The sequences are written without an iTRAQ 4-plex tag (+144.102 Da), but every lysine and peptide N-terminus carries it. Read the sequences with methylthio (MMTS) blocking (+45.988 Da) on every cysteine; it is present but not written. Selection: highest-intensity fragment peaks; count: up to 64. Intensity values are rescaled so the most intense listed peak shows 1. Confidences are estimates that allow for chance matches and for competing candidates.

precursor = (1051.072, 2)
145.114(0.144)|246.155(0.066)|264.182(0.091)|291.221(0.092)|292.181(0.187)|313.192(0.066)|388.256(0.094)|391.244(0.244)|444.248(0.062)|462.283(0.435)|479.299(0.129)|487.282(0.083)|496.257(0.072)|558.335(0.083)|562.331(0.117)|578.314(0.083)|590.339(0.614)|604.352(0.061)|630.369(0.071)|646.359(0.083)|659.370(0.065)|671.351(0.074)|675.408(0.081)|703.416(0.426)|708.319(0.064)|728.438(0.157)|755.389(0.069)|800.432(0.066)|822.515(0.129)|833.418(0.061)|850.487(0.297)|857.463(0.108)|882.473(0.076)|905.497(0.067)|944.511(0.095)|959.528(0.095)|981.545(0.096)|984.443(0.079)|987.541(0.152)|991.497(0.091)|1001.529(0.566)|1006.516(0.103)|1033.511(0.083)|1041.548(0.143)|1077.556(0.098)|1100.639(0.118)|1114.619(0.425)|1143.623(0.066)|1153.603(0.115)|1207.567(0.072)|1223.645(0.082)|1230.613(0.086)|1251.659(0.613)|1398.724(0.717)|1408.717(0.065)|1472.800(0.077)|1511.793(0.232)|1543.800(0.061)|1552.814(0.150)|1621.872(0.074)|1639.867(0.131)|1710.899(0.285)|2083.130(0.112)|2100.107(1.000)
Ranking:
1. FVAQLFHLGSEVAALQAR | 99%
Molecular formula: C94[13C]3H153N26[15N]O25 | Bond coverage: 14 of 17 | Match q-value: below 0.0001 | Source protein: Pyridine nucleotide-disulfide oxidoreductase (DN052_12750, A0A2W1KCZ1) | Protein's organism: Acidithiobacillus ferrooxidans | Neutral mass: 2100.129 Da | Order not fixed by the main ion series: A14-Q16, A17-R18
Annotated peaks: 246.16 (y2+), 558.34 (y5+), 728.44 (y7+), 857.46 (y8+), 944.51 (y9+), 1001.53 (y10+), 1114.62 (y11+), 1251.66 (y12+), 1398.72 (y13+), 1639.87 (y15+), 1710.90 (y16+), 905.50 (y17++), 292.18 (b1+), 391.24 (b2+), 462.28 (b3+), 590.34 (b4+), 703.42 (b5+), 850.49 (b6+), 987.54 (b7+), 1100.64 (b8+), 1472.80 (b12+), 1543.80 (b13+), 1621.87 (y15-H2O+), 264.18 (a1+)

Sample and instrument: The sample is from Acidithiobacillus ferrooxidans ATCC 53993. The peptides result from digestion with trypsin. The instrument was TripleTOF 5600.